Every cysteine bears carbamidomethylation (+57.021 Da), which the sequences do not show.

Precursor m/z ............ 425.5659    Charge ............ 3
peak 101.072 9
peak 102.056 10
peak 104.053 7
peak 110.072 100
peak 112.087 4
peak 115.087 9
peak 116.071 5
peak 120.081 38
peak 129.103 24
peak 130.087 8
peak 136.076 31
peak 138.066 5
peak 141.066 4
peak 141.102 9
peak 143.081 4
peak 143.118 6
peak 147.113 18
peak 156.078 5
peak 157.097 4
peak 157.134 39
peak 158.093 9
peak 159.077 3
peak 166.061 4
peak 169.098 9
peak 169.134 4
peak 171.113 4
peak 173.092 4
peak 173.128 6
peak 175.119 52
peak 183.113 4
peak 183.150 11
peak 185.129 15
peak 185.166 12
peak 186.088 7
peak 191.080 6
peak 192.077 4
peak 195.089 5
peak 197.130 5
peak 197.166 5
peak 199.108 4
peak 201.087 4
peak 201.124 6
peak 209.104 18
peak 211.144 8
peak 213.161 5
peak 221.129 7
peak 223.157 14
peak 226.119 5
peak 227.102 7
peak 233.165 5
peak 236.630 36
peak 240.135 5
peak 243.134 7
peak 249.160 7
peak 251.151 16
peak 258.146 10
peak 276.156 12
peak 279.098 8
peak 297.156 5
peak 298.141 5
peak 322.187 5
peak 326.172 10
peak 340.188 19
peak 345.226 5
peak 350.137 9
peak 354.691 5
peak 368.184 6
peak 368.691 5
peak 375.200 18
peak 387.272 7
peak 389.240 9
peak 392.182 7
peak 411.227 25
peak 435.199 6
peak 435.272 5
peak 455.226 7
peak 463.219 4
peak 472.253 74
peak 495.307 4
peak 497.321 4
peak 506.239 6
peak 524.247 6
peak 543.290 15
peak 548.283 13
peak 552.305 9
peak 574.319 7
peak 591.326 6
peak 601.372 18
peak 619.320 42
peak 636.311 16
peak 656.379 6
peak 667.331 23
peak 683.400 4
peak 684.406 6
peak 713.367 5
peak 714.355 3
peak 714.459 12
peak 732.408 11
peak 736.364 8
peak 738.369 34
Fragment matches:
- immonium H, 110.072
- y4, 472.253
- y1, 175.119
- b6, 619.320
- y4²⁺, 236.630
- int. PELA, 411.227
- int. PEL, 340.188
- y3, 375.200
- b2, 209.104
- y5, 543.290
- b5, 548.283
- b7, 732.408
- immonium E, 102.056
- y1-NH3, 158.093
- y4-NH3, 455.226
- a6, 591.326
- b4, 435.199
- y6, 656.379
- int. APA, 240.135
- int. PAE, 298.141
- immonium R-NH3, 112.087
Candidate: AHPELALAPAER
Assignment confidence: 0.99
Competing matches: nothing close
Mods: none; Molecular formula: C56H91N17O17; Calculated monoisotopic mass: 1273.6779 Da; Precursor error: -1.6 ppm; Share of listed intensity explained: 41%; Cleavages seen: 8 of 11; Protein: Arginine--tRNA ligase (argS3, A0ABY3Z4H3); Species: Streptomyces rimosus; Residues whose order the peaks leave open: A1-H2, P3-E4, A10-E11

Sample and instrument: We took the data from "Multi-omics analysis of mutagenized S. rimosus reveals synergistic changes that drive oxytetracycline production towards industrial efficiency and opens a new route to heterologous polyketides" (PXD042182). The sample derives from Streptomyces rimosus subsp. rimosus. Sample details: material: cells. The proteins had been digested by trypsin. Source instrument: Q Exactive HF. Where isotope peaks gave a fragment's charge, it was converted to its singly charged m/z.